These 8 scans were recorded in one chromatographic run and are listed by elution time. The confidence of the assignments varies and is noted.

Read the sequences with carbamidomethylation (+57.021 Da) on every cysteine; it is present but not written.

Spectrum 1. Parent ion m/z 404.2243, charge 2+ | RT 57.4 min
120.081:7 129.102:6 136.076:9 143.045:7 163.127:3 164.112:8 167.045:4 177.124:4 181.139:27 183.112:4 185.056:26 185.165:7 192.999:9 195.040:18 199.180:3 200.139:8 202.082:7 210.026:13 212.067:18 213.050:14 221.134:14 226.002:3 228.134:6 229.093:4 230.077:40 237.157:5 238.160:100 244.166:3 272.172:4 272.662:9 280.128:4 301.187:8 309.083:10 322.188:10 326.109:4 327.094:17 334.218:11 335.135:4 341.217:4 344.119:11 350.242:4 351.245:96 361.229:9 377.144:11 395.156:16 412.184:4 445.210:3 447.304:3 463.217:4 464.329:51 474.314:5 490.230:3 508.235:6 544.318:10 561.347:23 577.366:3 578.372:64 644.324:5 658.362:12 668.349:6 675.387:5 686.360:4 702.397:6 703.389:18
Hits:
  DNNLLGR(+6) - 99%
Elemental formula: C26[13C]6H56N12O12
Calculated monoisotopic mass: 806.4342 Da
Bonds covered: 5 of 6
Annotated peaks:
120.081 7 none
129.102 6 none
136.076 9 none
143.045 7 none
163.127 3 y1-H2O
164.112 8 y1-NH3
167.045 4 none
177.124 4 none
181.139 27 y1
183.112 4 none
185.056 26 none
185.165 7 none
192.999 9 none
195.040 18 none
199.180 3 none
200.139 8 int. NL-CO
202.082 7 a2
210.026 13 none
212.067 18 b2-H2O
213.050 14 b2-NH3
221.134 14 y2-NH3
226.002 3 none
228.134 6 int. NL
229.093 4 int. NN
230.077 40 b2
237.157 5 none
238.160 100 y2
244.166 3 none
272.172 4 none
272.662 9 none
280.128 4 none
301.187 8 none
309.083 10 none
322.188 10 none
326.109 4 b3-H2O
327.094 17 b3-NH3
334.218 11 y3-NH3
335.135 4 none
341.217 4 int. NLL
344.119 11 b3
350.242 4 none
351.245 96 y3
361.229 9 none
377.144 11 none
395.156 16 none
412.184 4 none
445.210 3 none
447.304 3 y4-NH3
463.217 4 none
464.329 51 y4
474.314 5 none
490.230 3 none
508.235 6 none
544.318 10 none
561.347 23 y5-NH3
577.366 3 none
578.372 64 y5
644.324 5 none
658.362 12 none
668.349 6 none
675.387 5 y6-NH3
686.360 4 none
702.397 6 none
703.389 18 none

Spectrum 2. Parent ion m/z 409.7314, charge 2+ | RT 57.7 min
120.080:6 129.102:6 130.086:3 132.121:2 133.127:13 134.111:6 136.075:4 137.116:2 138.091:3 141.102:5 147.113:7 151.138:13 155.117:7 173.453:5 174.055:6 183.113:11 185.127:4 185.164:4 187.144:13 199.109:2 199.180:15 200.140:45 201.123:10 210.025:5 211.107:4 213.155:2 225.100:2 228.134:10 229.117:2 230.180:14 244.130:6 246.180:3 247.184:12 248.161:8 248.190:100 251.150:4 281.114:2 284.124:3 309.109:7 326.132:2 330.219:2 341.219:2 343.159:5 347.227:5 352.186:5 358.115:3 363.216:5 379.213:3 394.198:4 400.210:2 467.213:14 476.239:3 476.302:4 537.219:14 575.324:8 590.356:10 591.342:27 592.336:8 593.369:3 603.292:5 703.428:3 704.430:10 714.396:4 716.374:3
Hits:
  NLDIDPK(+4) - 99%
Elemental formula: C35H55[2H]4N9O13
Calculated monoisotopic mass: 817.4483 Da
Bonds covered: 5 of 6
Species: Homo sapiens
Annotated peaks:
120.080 6 none
129.102 6 none
130.086 3 none
132.121 2 none
133.127 13 y1-H2O
134.111 6 y1-NH3
136.075 4 none
137.116 2 none
138.091 3 none
141.102 5 none
147.113 7 none
151.138 13 y1
155.117 7 none
173.453 5 none
174.055 6 none
183.113 11 none
185.127 4 none
185.164 4 none
187.144 13 none
199.109 2 none
199.180 15 none
200.140 45 a2
201.123 10 none
210.025 5 none
211.107 4 b2-NH3
213.155 2 none
225.100 2 none
228.134 10 b2
229.117 2 none
230.180 14 y2-H2O
244.130 6 none
246.180 3 none
247.184 12 none
248.161 8 none
248.190 100 y2
251.150 4 none
281.114 2 none
284.124 3 none
309.109 7 none
326.132 2 b3-NH3
330.219 2 none
341.219 2 none
343.159 5 b3
347.227 5 none
352.186 5 none
358.115 3 none
363.216 5 y3
379.213 3 none
394.198 4 none
400.210 2 none
467.213 14 none
476.239 3 none
476.302 4 y4
537.219 14 none
575.324 8 none
590.356 10 none
591.342 27 none
592.336 8 none
593.369 3 none
603.292 5 none
703.428 3 none
704.430 10 none
714.396 4 none
716.374 3 none

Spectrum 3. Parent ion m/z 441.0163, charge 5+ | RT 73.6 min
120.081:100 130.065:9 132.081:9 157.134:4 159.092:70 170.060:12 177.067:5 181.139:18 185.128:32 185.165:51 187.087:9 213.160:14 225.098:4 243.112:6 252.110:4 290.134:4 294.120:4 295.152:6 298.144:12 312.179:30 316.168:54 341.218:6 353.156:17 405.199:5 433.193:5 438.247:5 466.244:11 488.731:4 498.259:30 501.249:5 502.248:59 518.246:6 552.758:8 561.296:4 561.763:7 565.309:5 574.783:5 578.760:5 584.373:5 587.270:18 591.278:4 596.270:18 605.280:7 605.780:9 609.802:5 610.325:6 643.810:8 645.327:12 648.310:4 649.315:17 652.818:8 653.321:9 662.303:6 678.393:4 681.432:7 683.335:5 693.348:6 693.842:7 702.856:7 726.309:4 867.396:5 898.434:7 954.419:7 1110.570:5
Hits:
  VLTNHIHTGHHSSMFWMR(+10) - 99%
Elemental formula: C91[13C]6H143N27[15N]4O24S2
Calculated monoisotopic mass: 2200.0446 Da
Bonds covered: 10 of 17
Species: Homo sapiens
Annotated peaks:
120.081 100 Imm-F
130.065 9 none
132.081 9 none
157.134 4 none
159.092 70 Imm-W
170.060 12 none
177.067 5 none
181.139 18 none
185.128 32 y1
185.165 51 a2
187.087 9 none
213.160 14 b2
225.098 4 int. HS
243.112 6 y3-NH3^2
252.110 4 int. NH
290.134 4 none
294.120 4 none
295.152 6 none
298.144 12 none
312.179 30 none
316.168 54 y2
341.218 6 none
353.156 17 int. TNH
405.199 5 none
433.193 5 int. HTGH
438.247 5 none
466.244 11 int. LTNH
488.731 4 none
498.259 30 none
501.249 5 none
502.248 59 y3
518.246 6 none
552.758 8 none
561.296 4 none
561.763 7 none
565.309 5 b5
574.783 5 none
578.760 5 none
584.373 5 none
587.270 18 none
591.278 4 none
596.270 18 none
605.280 7 none
605.780 9 none
609.802 5 none
610.325 6 none
643.810 8 none
645.327 12 none
648.310 4 none
649.315 17 y4
652.818 8 none
653.321 9 none
662.303 6 none
678.393 4 b6
681.432 7 none
683.335 5 none
693.348 6 none
693.842 7 none
702.856 7 none
726.309 4 none
867.396 5 y6
898.434 7 none
954.419 7 y7
1110.570 5 b10

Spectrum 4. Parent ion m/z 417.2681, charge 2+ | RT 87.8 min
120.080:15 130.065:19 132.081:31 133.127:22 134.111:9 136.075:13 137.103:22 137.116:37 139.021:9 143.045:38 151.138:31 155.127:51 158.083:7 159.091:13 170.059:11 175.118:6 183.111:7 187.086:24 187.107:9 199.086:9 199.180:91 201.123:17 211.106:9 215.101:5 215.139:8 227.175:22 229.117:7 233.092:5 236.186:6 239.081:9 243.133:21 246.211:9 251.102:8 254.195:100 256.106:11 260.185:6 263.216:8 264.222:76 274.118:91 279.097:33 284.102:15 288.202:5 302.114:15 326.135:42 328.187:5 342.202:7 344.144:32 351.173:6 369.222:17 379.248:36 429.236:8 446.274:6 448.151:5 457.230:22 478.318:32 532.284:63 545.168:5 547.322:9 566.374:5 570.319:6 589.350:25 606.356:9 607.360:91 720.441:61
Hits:
  ILEVDLK(+4) - 50%
  LLEVDLK(+4) - 50%
I/L variants: identical fragment masses.
Annotated peaks for the first candidate:
120.080 15 none
130.065 19 none
132.081 31 none
133.127 22 y1-H2O
134.111 9 y1-NH3
136.075 13 none
137.103 22 none
137.116 37 none
139.021 9 none
143.045 38 none
151.138 31 y1
155.127 51 none
158.083 7 none
159.091 13 none
170.059 11 none
175.118 6 none
183.111 7 none
187.086 24 none
187.107 9 none
199.086 9 none
199.180 91 a2
201.123 17 none
211.106 9 none
215.101 5 none
215.139 8 none
227.175 22 b2
229.117 7 none
233.092 5 none
236.186 6 none
239.081 9 none
243.133 21 none
246.211 9 y2-H2O
251.102 8 none
254.195 100 none
256.106 11 none
260.185 6 none
263.216 8 none
264.222 76 y2
274.118 91 none
279.097 33 none
284.102 15 none
288.202 5 none
302.114 15 none
326.135 42 int. EVD-H2O
328.187 5 int. VDL
342.202 7 int. LEV
344.144 32 int. EVD
351.173 6 none
369.222 17 none
379.248 36 y3
429.236 8 none
446.274 6 none
448.151 5 none
457.230 22 int. LEVD
478.318 32 y4
532.284 63 none
545.168 5 none
547.322 9 none
566.374 5 none
570.319 6 b5
589.350 25 y5-H2O
606.356 9 none
607.360 91 y5
720.441 61 y6

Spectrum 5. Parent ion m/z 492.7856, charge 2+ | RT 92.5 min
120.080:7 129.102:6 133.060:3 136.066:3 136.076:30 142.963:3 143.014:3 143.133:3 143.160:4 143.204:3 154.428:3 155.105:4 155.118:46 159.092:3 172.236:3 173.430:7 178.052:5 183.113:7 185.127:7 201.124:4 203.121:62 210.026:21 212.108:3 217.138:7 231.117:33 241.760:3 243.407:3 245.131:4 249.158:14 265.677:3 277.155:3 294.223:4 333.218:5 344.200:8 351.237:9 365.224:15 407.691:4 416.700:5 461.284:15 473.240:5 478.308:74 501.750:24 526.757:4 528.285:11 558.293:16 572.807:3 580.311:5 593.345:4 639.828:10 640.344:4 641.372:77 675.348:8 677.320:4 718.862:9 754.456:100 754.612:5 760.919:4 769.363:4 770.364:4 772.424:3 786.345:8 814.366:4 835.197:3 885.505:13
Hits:
  VMLYPSR(+6)I - 99%
Elemental formula: C39[13C]6H75N11O11S
Calculated monoisotopic mass: 983.5570 Da
Bonds covered: 5 of 7
Species: Homo sapiens
Annotated peaks:
120.080 7 none
129.102 6 none
133.060 3 none
136.066 3 none
136.076 30 Imm-Y
142.963 3 none
143.014 3 none
143.133 3 none
143.160 4 none
143.204 3 none
154.428 3 none
155.105 4 none
155.118 46 none
159.092 3 none
172.236 3 none
173.430 7 none
178.052 5 none
183.113 7 none
185.127 7 none
201.124 4 none
203.121 62 a2
210.026 21 none
212.108 3 none
217.138 7 int. ML-CO
231.117 33 b2
241.760 3 none
243.407 3 none
245.131 4 int. ML
249.158 14 int. LY-CO
265.677 3 none
277.155 3 int. LY
294.223 4 y2
333.218 5 none
344.200 8 b3
351.237 9 none
365.224 15 none
407.691 4 none
416.700 5 none
461.284 15 y4-NH3
473.240 5 none
478.308 74 y4
501.750 24 none
526.757 4 none
528.285 11 none
558.293 16 none
572.807 3 none
580.311 5 none
593.345 4 none
639.828 10 none
640.344 4 none
641.372 77 y5
675.348 8 none
677.320 4 none
718.862 9 none
754.456 100 y6
754.612 5 none
760.919 4 none
769.363 4 none
770.364 4 none
772.424 3 none
786.345 8 none
814.366 4 none
835.197 3 none
885.505 13 y7

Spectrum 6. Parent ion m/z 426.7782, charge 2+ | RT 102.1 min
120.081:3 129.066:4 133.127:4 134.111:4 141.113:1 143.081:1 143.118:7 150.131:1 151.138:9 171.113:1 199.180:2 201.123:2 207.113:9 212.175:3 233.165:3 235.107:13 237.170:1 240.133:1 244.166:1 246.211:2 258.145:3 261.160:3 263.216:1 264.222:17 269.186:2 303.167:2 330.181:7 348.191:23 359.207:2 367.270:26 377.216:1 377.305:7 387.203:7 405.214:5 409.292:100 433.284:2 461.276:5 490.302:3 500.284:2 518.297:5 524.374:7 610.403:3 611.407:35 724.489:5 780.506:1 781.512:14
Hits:
  AGISFIIK(+4) - 99%
Elemental formula: C41H65[2H]4N9O10
Calculated monoisotopic mass: 851.5418 Da
Bonds covered: 7 of 7
Species: Homo sapiens
Annotated peaks:
120.081 3 Imm-F
129.066 4 b2
133.127 4 y1-H2O
134.111 4 y1-NH3
141.113 1 none
143.081 1 none
143.118 7 none
150.131 1 none
151.138 9 y1
171.113 1 none
199.180 2 none
201.123 2 none
207.113 9 none
212.175 3 none
233.165 3 none
235.107 13 none
237.170 1 none
240.133 1 int. GIS-H2O
244.166 1 none
246.211 2 y2-H2O
258.145 3 int. GIS
261.160 3 none
263.216 1 none
264.222 17 y2
269.186 2 none
303.167 2 none
330.181 7 int. ISF-H2O
348.191 23 int. ISF
359.207 2 none
367.270 26 none
377.216 1 none
377.305 7 y3
387.203 7 none
405.214 5 int. GISF
409.292 100 none
433.284 2 none
461.276 5 int. ISFI
490.302 3 none
500.284 2 none
518.297 5 none
524.374 7 y4
610.403 3 none
611.407 35 y5
724.489 5 y6
780.506 1 none
781.512 14 y7

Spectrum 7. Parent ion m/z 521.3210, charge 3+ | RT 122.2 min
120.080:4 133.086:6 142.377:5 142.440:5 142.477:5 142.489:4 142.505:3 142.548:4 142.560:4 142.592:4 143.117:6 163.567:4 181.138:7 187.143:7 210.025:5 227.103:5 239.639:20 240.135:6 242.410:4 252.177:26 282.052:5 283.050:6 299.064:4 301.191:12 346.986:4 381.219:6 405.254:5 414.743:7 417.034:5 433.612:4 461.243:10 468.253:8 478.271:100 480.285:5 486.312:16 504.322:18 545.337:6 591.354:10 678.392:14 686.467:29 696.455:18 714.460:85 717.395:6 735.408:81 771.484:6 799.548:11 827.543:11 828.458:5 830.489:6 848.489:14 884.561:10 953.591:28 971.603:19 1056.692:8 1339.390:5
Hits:
  ELR(+6)VPLIGSLPEAR(+6) - 99%
Elemental formula: C57[13C]12H120N20O20
Calculated monoisotopic mass: 1560.9390 Da
Bonds covered: 11 of 13
Species: Homo sapiens
Annotated peaks:
120.080 4 none
133.086 6 none
142.377 5 none
142.440 5 none
142.477 5 none
142.489 4 none
142.505 3 none
142.548 4 none
142.560 4 none
142.592 4 none
143.117 6 none
163.567 4 none
181.138 7 y1
187.143 7 none
210.025 5 none
227.103 5 int. PE
239.639 20 y4^2
240.135 6 none
242.410 4 none
252.177 26 y2
282.052 5 none
283.050 6 none
299.064 4 none
301.191 12 b5^2
346.986 4 none
381.219 6 y3
405.254 5 b3
414.743 7 none
417.034 5 none
433.612 4 none
461.243 10 y4-NH3
468.253 8 none
478.271 100 y4
480.285 5 none
486.312 16 none
504.322 18 b4
545.337 6 none
591.354 10 y5
678.392 14 y6
686.467 29 a6
696.455 18 b6-H2O
714.460 85 b6
717.395 6 y7-H2O
735.408 81 y7
771.484 6 none
799.548 11 a7
827.543 11 b7
828.458 5 none
830.489 6 y8-H2O
848.489 14 y8
884.561 10 b8
953.591 28 b9-H2O
971.603 19 b9
1056.692 8 none
1339.390 5 none

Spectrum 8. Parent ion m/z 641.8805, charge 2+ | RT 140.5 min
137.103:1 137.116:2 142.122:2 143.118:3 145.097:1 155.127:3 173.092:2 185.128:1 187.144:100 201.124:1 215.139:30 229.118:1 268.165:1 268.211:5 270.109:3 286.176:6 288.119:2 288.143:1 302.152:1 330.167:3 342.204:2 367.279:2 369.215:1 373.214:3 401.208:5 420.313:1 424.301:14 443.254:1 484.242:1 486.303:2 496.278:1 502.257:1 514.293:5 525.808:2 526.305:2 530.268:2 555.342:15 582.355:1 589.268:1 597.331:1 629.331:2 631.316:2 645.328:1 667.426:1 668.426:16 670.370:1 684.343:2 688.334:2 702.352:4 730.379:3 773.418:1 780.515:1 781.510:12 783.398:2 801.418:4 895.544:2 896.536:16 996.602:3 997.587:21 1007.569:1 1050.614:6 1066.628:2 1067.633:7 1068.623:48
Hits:
  TLATDILMGVLK(+8) - 99%
Elemental formula: C51[13C]6H103N11[15N]2O17S
Calculated monoisotopic mass: 1281.7458 Da
Bonds covered: 10 of 11
Species: Homo sapiens
Annotated peaks:
137.103 1 none
137.116 2 y1-H2O
142.122 2 none
143.118 3 none
145.097 1 int. AT-CO
155.127 3 y1
173.092 2 int. AT
185.128 1 int. LA
187.144 100 a2
201.124 1 int. DI-CO
215.139 30 b2
229.118 1 int. DI
268.165 1 b3-H2O
268.211 5 y2
270.109 3 int. ATD-H2O
286.176 6 b3
288.119 2 int. ATD
288.143 1 none
302.152 1 int. LMG
330.167 3 int. TDI
342.204 2 int. DIL
367.279 2 y3
369.215 1 b4-H2O
373.214 3 none
401.208 5 none
420.313 1 none
424.301 14 y4
443.254 1 int. TDIL
484.242 1 b5-H2O
486.303 2 none
496.278 1 none
502.257 1 none
514.293 5 none
525.808 2 y10-H2O^2
526.305 2 y10-NH3^2
530.268 2 none
555.342 15 y5
582.355 1 y11-H2O^2
589.268 1 none
597.331 1 none
629.331 2 none
631.316 2 none
645.328 1 none
667.426 1 none
668.426 16 y6
670.370 1 none
684.343 2 none
688.334 2 none
702.352 4 none
730.379 3 none
773.418 1 none
780.515 1 none
781.510 12 y7
783.398 2 none
801.418 4 none
895.544 2 none
896.536 16 y8
996.602 3 none
997.587 21 y9
1007.569 1 none
1050.614 6 y10-H2O
1066.628 2 none
1067.633 7 none
1068.623 48 y10

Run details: Species of origin: Homo sapiens. Triplex SILAC HEK293T, PP7-tagged RNA baits captured with PCP-3xFLAG on M2 FLAG beads; on-bead DTT reduction and trypsin digestion; 50 cm PepMap C18 nano-LC, 180 min gradient; Orbitrap Fusion. Conditions of this sample: strain: HEK293T; material: cells; extract: FLAG pull-down of PP7-tagged RNA. Digestion was done with trypsin. Acquisition: HCD on Orbitrap Fusion.